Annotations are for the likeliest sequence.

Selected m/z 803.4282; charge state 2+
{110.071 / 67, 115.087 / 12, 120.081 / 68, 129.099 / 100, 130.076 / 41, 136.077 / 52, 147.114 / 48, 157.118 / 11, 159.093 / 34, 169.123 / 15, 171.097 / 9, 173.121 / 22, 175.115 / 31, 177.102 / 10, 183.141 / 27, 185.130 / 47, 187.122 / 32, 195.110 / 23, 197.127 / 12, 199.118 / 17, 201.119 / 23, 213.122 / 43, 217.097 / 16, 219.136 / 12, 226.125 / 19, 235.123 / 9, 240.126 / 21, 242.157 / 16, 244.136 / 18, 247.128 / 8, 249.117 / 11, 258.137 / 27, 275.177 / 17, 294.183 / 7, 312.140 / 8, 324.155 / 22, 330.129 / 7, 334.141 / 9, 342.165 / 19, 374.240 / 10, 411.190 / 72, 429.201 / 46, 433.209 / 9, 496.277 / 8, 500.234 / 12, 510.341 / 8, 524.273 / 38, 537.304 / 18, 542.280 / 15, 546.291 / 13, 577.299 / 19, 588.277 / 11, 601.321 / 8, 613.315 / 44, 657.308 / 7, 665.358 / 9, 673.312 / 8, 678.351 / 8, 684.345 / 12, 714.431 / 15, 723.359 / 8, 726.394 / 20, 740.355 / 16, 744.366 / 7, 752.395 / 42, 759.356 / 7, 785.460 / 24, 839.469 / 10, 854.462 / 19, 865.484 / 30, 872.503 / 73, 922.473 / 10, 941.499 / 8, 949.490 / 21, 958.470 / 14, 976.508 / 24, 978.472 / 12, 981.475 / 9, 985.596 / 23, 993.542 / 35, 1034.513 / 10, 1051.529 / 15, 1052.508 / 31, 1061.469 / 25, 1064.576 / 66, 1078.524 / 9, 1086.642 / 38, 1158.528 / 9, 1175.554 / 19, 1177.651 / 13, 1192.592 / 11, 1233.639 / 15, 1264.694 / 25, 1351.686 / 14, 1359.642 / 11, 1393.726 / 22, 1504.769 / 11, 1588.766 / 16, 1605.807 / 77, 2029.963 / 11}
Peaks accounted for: y1 at 147.114; y2 at 275.177; y3 at 374.240; y4 at 537.304; y5 at 665.358; y6 at 752.395; y7 at 865.484; y8 at 993.542; y9 at 1064.576; y10 at 1177.651; y11 at 1264.694; y12 at 1393.726; b2 at 213.122; b3 at 342.165; b4 at 429.201; b5 at 542.280; b6 at 613.315; b8 at 854.462; b9 at 941.499; y8-NH3 at 976.508; b2-H2O at 195.110; b3-H2O at 324.155; b4-H2O at 411.190; b5-H2O at 524.273; b7-H2O at 723.359; b10-H2O at 1051.529; b10-NH3 at 1052.508; a2 at 185.130; Imm-Y at 136.077
Proposed peptide: (+26)-VSESLAQLSQYVQK - 85%
Modifications: an acetaldehyde adduct on the N-terminus | Explained intensity: 38% | Neutral mass: 1604.842 Da | Order taken from the database: V1-S2

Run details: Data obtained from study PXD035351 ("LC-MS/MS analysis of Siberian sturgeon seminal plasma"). Origin (species): Acipenser baerii. The sample: material: seminal plasma; treatment: LH-RH injection. The peptides result from digestion with trypsin. Analysis was carried out on Orbitrap Exploris 480.